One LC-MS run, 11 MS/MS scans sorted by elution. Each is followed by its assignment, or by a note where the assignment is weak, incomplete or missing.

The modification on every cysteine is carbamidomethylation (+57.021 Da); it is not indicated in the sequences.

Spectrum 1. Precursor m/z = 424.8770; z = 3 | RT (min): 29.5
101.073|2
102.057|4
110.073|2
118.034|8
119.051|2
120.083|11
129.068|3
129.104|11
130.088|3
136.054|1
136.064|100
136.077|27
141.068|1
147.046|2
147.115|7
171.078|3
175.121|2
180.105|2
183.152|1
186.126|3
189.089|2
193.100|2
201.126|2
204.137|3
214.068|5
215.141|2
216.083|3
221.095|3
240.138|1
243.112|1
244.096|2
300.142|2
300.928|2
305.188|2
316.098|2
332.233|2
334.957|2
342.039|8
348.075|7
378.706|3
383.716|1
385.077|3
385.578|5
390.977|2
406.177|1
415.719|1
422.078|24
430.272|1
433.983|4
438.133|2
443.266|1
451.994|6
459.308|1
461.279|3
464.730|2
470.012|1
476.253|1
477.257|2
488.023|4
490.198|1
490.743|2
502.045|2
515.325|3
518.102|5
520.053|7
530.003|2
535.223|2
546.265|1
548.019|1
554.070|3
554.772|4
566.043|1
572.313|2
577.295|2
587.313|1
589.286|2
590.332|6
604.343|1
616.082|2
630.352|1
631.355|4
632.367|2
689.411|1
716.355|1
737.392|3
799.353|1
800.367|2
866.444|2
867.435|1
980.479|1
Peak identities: 102.057 immonium E, 120.083 immonium F, 129.104 y1-H2O, 130.088 y1-NH3, 136.077 immonium Y, 147.115 y1, 193.100 a2, 221.095 b2, 332.233 y3, 406.177 b4, 443.266 y4-H2O, 461.279 y4, 490.743 y8++, 535.223 b5, 546.265 y10-NH3++, 554.772 y10++, 572.313 y5-H2O, 737.392 y6, 866.444 y7, 980.479 y8
Best hit: YGANEFEEGKK as its M+1 isotope - 95%
Matched intensity: 23%
Source protein: P-type Ca(2+) transporter (RAK27_07085, A0AAW9K1W7)
Taxon: Carnobacterium maltaromaticum
Residues whose order the peaks leave open: F6-E7, G9-K10

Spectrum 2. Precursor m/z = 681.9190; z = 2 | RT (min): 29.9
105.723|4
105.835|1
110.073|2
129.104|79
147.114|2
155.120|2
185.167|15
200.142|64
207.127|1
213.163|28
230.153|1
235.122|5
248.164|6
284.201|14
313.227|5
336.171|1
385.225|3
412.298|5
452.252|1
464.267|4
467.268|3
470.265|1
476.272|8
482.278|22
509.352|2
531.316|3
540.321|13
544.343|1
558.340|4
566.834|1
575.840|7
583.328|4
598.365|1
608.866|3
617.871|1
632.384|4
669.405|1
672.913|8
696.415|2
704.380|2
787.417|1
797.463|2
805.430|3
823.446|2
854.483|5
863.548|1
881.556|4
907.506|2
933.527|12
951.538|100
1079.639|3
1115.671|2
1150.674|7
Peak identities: 110.073 immonium H, 129.104 y1-H2O, 147.114 y1, 185.167 a2, 200.142 internal-AK, 207.127 internal-PH-CO, 213.163 b2, 230.153 y2-H2O, 235.122 internal-PH, 248.164 y2, 284.201 b3, 313.227 internal-LAK, 336.171 internal-TPH, 385.225 y3, 412.298 b4, 464.267 y4-H2O, 467.268 y9-H2O++, 470.265 internal-PGTIT, 476.272 y9++, 482.278 y4, 509.352 b5, 531.316 y10-H2O++, 540.321 y10++, 558.340 b11++, 566.834 y11-H2O++, 575.840 y11++, 583.328 y5, 608.866 b12++, 632.384 y12++, 672.913 prec-H2O++, 696.415 y6, 797.463 y7, 854.483 y8, 863.548 b9-H2O, 881.556 b9, 933.527 y9-H2O, 951.538 y9, 1079.639 y10, 1115.671 b11, 1150.674 y11
Best hit: VLAKPGTITPHTK - 99%
Matched intensity: 95%
Source protein: Elongation factor Tu (tuf, D1MX06)
Taxon: Carnobacterium maltaromaticum
Residues whose order the peaks leave open: none

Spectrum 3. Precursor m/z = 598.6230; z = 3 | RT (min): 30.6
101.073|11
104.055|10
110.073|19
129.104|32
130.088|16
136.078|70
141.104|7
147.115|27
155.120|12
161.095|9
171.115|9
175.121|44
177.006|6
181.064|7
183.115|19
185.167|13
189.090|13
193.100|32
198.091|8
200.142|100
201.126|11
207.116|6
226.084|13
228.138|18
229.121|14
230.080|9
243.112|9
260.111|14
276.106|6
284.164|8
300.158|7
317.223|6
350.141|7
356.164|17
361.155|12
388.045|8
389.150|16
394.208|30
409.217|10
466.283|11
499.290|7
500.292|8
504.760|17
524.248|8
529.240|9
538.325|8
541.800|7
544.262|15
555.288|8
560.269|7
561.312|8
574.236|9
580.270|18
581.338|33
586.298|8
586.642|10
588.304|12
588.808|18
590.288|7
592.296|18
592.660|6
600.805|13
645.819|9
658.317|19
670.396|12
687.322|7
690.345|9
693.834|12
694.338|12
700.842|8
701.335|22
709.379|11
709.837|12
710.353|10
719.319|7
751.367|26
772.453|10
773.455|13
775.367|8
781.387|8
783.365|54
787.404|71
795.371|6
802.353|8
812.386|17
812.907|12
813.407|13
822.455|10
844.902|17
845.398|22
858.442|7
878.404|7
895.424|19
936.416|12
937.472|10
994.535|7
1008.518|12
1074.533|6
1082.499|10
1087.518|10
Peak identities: 101.073 immonium Q, 104.055 immonium M, 110.073 immonium H, 129.104 y1-H2O, 130.088 y1-NH3, 136.078 immonium Y, 147.115 y1, 200.142 a2, 228.138 b2, 466.283 y3, 588.304 y9++, 588.808 y9++ 13C, 592.296 prec-H2O+++, 645.819 y10++, 700.842 y11-H2O++, 701.335 y11-NH3++, 709.379 y5, 709.837 y11++, 719.319 b6, 751.367 y12-CH4SO++, 783.365 y12++, 822.455 y6, 937.472 y7, 1074.533 y8
Best hit: NIM[Oxidation]QDTHDINEYRK as its M+1 isotope - 98%
Matched intensity: 36%
Source protein: Amino acid ABC transporter ATP-binding protein (RAK27_03910, A0AAW9JZP8)
Taxon: Carnobacterium maltaromaticum
Residues whose order the peaks leave open: N1-I2, N10-E11, Y12-R13

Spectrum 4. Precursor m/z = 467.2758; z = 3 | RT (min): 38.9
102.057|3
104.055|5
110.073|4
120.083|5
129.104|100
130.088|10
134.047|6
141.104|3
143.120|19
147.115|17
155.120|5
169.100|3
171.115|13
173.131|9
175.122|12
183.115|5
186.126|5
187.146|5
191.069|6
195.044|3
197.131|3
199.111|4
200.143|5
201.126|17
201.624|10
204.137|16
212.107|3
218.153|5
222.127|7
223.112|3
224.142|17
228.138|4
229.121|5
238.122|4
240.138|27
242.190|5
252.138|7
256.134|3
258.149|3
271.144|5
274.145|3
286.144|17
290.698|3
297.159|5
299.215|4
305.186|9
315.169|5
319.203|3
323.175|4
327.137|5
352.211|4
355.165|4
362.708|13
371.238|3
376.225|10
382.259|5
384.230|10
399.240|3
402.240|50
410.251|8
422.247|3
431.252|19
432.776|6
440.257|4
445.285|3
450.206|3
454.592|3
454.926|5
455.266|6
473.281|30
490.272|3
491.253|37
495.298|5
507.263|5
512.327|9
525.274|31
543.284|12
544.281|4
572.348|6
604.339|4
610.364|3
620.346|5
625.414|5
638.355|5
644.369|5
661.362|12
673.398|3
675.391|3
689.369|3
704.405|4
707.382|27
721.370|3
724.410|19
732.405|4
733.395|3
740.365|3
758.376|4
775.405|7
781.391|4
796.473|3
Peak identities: 129.104 y1-H2O, 130.088 y1-NH3, 141.104 b3-H2O++, 147.115 y1, 200.143 y2-H2O, 201.126 y2-NH3, 218.153 y2, 242.190 b2, 299.215 b3, 319.203 y3, 376.225 y4, 491.253 y5, 495.298 b5-NH3, 512.327 b5, 604.339 y6, 625.414 b6, 661.362 y7, 758.376 y8-NH3, 775.405 y8, 796.473 b8
Best hit: IKGVNINGLN[Deamidated]GTAK - 99%
Matched intensity: 30%
Source protein: ABC transporter permease (RAK27_07310, A0AAW9K214)
Taxon: Carnobacterium maltaromaticum
Residues whose order the peaks leave open: I1-K2, V4-N5

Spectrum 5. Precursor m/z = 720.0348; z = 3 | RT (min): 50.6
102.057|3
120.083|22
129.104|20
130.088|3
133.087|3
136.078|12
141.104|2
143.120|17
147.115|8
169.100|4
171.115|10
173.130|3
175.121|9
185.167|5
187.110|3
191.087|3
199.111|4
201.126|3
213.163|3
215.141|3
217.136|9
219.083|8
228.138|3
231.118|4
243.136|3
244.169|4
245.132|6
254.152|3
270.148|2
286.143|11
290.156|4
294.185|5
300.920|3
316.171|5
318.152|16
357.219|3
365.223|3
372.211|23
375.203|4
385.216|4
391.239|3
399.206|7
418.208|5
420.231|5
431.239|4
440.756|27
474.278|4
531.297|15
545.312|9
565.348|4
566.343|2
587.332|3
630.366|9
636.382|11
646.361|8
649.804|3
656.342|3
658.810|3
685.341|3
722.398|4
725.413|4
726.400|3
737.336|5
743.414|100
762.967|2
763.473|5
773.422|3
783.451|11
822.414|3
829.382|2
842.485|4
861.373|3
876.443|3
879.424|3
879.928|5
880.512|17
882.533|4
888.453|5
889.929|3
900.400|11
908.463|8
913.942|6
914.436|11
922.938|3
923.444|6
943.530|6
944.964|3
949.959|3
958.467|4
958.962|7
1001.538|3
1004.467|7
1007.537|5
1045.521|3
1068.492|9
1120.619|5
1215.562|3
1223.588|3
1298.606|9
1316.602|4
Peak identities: 102.057 immonium E, 120.083 immonium F, 136.078 immonium Y, 175.121 y1, 270.148 internal-PTA, 316.171 internal-PAF, 372.211 y7++, 375.203 y3, 420.231 b4, 474.278 y4, 545.312 y5, 646.361 y6, 649.804 b11-H2O++, 658.810 b11++, 737.336 b6, 743.414 y7, 842.485 y8, 889.929 y16-NH3++, 900.400 b7, 943.530 y9, 1068.492 b9, 1215.562 b10, 1298.606 b11-H2O, 1316.602 b11
Best hit: KAYGW[Oxidation]DYPAFTVPTAVAER - 70%

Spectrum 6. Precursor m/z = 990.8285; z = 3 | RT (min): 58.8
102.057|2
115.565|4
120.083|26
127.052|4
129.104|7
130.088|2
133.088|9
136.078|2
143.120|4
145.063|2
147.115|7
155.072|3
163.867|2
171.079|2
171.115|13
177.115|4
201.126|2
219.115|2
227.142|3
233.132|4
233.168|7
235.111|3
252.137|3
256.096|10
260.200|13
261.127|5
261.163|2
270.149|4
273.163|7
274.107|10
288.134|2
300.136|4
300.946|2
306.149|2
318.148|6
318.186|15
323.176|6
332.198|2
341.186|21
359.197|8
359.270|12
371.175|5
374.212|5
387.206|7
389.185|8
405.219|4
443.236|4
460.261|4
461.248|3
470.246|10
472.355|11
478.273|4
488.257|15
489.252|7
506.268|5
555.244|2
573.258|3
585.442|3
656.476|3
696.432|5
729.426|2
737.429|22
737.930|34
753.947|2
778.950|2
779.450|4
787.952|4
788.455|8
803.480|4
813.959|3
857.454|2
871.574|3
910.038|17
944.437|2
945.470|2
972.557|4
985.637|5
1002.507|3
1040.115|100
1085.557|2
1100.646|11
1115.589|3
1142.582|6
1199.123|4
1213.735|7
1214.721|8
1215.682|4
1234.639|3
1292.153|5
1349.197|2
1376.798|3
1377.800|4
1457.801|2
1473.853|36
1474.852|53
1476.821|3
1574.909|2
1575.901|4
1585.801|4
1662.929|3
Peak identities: 102.057 immonium E, 127.052 b2-H2O, 129.104 y1-H2O, 130.088 y1-NH3, 136.078 immonium Y, 145.063 b2, 147.115 y1, 256.096 b3-H2O, 260.200 y2, 274.107 b3, 555.244 b6-H2O, 573.258 b6, 857.454 y14++, 1085.557 y19++, 1142.582 y20++, 1199.123 y21++, 1234.639 y22++, 1292.153 y23++, 1585.801 y13
Best hit: GSEIDAINDNAGVKPVEVTDDMYYLLK as its M+1 isotope - 90%
Matched intensity: 12%
Source protein: FAD:protein FMN transferase (RAK27_12655, A0AAW9K188)
Taxon: Carnobacterium maltaromaticum
Residues whose order the peaks leave open: G1-S2, D9-V13, P15-L25

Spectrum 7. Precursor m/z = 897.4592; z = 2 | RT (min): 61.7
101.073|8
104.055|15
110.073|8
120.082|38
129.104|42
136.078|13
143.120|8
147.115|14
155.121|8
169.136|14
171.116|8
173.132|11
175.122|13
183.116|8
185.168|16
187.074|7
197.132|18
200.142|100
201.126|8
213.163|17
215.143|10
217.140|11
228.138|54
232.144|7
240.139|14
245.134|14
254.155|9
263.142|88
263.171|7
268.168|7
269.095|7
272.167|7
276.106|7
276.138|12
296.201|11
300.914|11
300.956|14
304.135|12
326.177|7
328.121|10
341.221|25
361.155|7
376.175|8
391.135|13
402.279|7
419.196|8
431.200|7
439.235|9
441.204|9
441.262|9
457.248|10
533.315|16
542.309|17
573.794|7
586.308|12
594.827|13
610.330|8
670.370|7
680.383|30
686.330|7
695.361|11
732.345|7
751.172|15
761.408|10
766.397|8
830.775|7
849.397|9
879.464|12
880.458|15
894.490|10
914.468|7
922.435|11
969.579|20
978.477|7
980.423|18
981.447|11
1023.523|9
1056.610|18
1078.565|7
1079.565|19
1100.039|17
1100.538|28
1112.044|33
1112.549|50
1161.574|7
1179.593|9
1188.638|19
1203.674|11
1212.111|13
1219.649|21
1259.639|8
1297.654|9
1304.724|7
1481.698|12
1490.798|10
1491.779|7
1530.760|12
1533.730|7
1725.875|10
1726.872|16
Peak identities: 120.082 immonium F, 129.104 y1-H2O, 147.115 y1, 276.138 a2, 304.135 b2, 361.155 b3, 402.279 y4, 969.579 y9, 1056.610 y10, 1203.674 y11, 1304.724 y12, 1490.798 y14
Best hit: TW[Oxidation]GETFSPEEVIAAIK - 40%

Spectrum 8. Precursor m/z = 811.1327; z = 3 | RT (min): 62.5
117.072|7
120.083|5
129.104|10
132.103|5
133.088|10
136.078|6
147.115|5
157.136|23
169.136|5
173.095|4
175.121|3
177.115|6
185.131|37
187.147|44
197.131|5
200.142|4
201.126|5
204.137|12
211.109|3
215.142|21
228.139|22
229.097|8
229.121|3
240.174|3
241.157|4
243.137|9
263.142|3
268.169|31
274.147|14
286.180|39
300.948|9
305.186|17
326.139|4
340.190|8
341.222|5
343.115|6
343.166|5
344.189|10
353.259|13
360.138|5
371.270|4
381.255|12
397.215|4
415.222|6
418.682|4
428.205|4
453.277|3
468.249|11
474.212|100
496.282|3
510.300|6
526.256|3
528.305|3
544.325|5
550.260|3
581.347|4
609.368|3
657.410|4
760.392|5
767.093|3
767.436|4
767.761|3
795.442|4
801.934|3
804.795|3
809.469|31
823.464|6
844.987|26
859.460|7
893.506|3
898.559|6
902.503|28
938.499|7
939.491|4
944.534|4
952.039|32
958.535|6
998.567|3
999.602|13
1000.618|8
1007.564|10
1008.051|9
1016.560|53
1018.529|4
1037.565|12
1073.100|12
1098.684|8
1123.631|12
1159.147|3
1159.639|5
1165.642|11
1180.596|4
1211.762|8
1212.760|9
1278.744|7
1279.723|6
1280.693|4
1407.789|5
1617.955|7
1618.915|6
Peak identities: 129.104 y1-H2O, 136.078 immonium Y, 147.115 y1, 157.136 a2, 173.095 internal-AT, 185.131 b2, 187.147 internal-TI-CO, 197.131 internal-TI-H2O, 201.126 internal-EV-CO, 204.137 y2, 211.109 internal-EV-H2O, 215.142 internal-TI, 229.121 internal-EV, 243.137 internal-IE, 268.169 b3-H2O, 286.180 b3, 305.186 y3, 340.190 internal-PLE, 344.189 internal-TIE, 381.255 b4-H2O, 397.215 internal-DAPL, 415.222 internal-ATIE, 453.277 internal-PLEI, 468.249 y4, 510.300 b5-H2O, 528.305 b5, 609.368 b6-H2O, 795.442 b8-H2O, 804.795 prec-H2O+++, 809.469 y14++, 823.464 y7, 844.987 y15++, 893.506 y16-H2O++, 902.503 y16++, 938.499 y8, 952.039 y17++, 1007.564 y18-H2O++, 1008.051 y18-NH3++, 1016.560 y18++, 1037.565 y9, 1073.100 y19++, 1123.631 y20++, 1159.147 y21++, 1159.639 y21++ 13C, 1278.744 y11, 1407.789 y12
Best hit: LATIEVDAPLEIKVDELLYTGK as its M+1 isotope - 99%
Matched intensity: 59%
Source protein: DNA polymerase I (polA, A0AAW9K2K1)
Taxon: Carnobacterium maltaromaticum
Residues whose order the peaks leave open: P9-L10, I12-K13, E16-L18

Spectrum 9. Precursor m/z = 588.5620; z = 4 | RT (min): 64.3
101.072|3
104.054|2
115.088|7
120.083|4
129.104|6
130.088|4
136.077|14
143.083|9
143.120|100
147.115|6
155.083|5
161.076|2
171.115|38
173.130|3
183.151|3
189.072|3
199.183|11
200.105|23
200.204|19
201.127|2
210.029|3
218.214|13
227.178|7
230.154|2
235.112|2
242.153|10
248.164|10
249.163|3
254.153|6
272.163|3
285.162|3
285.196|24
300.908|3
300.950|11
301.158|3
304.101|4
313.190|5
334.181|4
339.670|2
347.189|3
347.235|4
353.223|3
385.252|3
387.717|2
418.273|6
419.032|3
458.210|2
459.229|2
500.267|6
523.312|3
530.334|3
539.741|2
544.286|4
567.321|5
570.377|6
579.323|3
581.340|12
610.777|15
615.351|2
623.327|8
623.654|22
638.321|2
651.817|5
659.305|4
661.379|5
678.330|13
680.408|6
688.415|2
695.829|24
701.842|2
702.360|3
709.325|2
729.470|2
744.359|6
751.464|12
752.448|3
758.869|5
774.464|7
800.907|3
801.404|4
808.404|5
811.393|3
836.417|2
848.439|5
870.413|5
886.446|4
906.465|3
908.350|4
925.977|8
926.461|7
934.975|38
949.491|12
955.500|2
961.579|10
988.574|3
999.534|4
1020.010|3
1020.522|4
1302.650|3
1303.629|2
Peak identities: 104.054 immonium M, 115.088 internal-AA-CO, 129.104 y1-H2O, 130.088 y1-NH3, 136.077 immonium Y, 143.083 internal-AA, 143.120 a2, 147.115 y1, 155.083 internal-PG, 161.076 internal-GM-CO, 171.115 b2, 189.072 internal-GM, 200.105 internal-AAG, 201.127 y4-NH3++, 230.154 y2-H2O, 235.112 internal-YA, 242.153 b3, 248.164 y2, 254.153 internal-PGV, 272.163 internal-AVT, 285.196 a4, 304.101 internal-DGM, 313.190 b4, 334.181 internal-AVY, 347.235 y3, 353.223 internal-PGVV, 418.273 y4, 567.321 internal-PGVVVD, 581.340 y5, 651.817 y12++, 680.408 y6, 709.325 y13++, 758.869 y14++, 808.404 y15++, 886.446 y17++, 925.977 y18-H2O++, 926.461 y18-NH3++, 934.975 y18++, 961.579 y9
Best hit: AVAAGIPGVVVDGMDPLAVYAVTK, carrying a calcium ion in place of two protons (+37.947 Da) at an undetermined site - 90%
Source protein: Pyruvate dehydrogenase E1 component subunit alpha (pdhA, A0AAW9K911)
Taxon: Carnobacterium maltaromaticum

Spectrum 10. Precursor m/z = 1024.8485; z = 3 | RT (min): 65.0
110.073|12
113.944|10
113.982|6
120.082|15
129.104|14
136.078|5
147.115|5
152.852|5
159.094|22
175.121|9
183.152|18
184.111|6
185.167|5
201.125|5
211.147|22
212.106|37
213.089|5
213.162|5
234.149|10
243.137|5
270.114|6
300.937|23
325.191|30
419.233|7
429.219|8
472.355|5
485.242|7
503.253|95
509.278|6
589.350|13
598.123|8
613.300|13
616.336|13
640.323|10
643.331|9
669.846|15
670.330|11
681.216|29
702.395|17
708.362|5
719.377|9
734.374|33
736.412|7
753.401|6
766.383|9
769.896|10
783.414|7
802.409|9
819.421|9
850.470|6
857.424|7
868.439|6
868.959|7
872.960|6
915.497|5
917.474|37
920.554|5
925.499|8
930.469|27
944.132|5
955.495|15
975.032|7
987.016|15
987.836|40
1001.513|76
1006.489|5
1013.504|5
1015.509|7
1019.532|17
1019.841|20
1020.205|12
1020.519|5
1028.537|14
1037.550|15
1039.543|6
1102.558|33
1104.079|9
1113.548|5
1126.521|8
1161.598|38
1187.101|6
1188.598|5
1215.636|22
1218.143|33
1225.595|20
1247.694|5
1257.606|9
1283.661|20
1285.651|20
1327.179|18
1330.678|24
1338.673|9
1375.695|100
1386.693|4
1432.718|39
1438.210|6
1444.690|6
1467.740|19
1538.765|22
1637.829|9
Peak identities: 120.082 immonium F, 129.104 y1-H2O, 147.115 y1, 159.094 immonium W, 234.149 y2, 485.242 y5-H2O, 503.253 y5, 616.336 y6, 643.331 y12++, 769.896 b12-H2O++, 802.409 y7, 915.497 y8, 1188.598 y11, 1257.606 b10, 1285.651 y12, 1386.693 y13, 1538.765 b12-H2O
Best hit: IFKLEDFCGFWIETPDGTLWIPGDSK as its M+1 isotope - 90%
Matched intensity: 18%
Source protein: MBL fold metallo-hydrolase (RAK27_00565, A0AAW9JRE9)
Taxon: Carnobacterium maltaromaticum
Residues whose order the peaks leave open: I1-F10, W11-E13, D16-T18, P22-D24

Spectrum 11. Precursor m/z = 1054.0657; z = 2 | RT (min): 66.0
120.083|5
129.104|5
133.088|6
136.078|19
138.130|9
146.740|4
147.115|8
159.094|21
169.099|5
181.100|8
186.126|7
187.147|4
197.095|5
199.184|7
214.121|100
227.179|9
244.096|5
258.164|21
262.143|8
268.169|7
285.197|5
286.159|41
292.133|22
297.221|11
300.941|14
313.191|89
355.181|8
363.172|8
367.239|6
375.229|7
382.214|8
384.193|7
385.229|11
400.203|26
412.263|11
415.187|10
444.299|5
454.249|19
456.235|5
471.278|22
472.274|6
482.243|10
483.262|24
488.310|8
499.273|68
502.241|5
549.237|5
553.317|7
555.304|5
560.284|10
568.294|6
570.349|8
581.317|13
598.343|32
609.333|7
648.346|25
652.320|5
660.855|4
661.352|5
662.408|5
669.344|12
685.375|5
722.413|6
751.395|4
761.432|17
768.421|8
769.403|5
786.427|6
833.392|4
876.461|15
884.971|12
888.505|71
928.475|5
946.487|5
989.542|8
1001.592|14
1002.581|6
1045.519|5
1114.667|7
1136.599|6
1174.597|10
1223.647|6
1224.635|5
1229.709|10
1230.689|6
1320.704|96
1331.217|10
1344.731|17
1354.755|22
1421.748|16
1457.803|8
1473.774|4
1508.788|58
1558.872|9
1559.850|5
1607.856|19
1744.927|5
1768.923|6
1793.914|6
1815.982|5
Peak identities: 120.083 immonium F, 129.104 y1-H2O, 147.115 y1, 159.094 immonium W, 186.126 a2, 197.095 b2-NH3, 199.184 internal-LL-CO, 214.121 b2, 227.179 internal-LL, 258.164 internal-VW-CO, 262.143 y2, 285.197 a3, 286.159 internal-VW, 313.191 b3, 375.229 y3, 385.229 internal-VWV, 400.203 internal-NVW, 471.278 a4, 482.243 b4-NH3, 488.310 y4, 499.273 b4, 502.241 internal-IDIC, 570.349 a5, 581.317 b5-NH3, 598.343 b5, 648.346 y5, 660.855 y11++, 661.352 y11++ 13C, 685.375 b6, 761.432 y6, 768.421 b7-H2O, 769.403 b7-NH3, 786.427 b7, 876.461 y7, 989.542 y8, 1223.647 y10, 1320.704 y11, 1421.748 y12, 1508.788 y13, 1607.856 y14
Best hit: VNVWVSTPSFIDICLLDK as its M+1 isotope - 99%
Matched intensity: 60%
Source protein: D-alanine--D-alanyl carrier protein ligase (dltA, A0AAW9K4U0)
Taxon: Carnobacterium maltaromaticum
Residues whose order the peaks leave open: V1-N2, S9-F10

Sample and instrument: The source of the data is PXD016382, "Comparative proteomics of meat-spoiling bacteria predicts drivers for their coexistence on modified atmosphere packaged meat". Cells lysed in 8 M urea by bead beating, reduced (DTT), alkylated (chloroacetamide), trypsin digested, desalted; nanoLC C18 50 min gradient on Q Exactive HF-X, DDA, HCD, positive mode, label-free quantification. Experimental condition: material: bacterial cells; medium: meat simulation medium; time: exponential growth phase. Protein digestion was performed with trypsin. The spectra come from Q Exactive HF-X, and fragmentation was by HCD.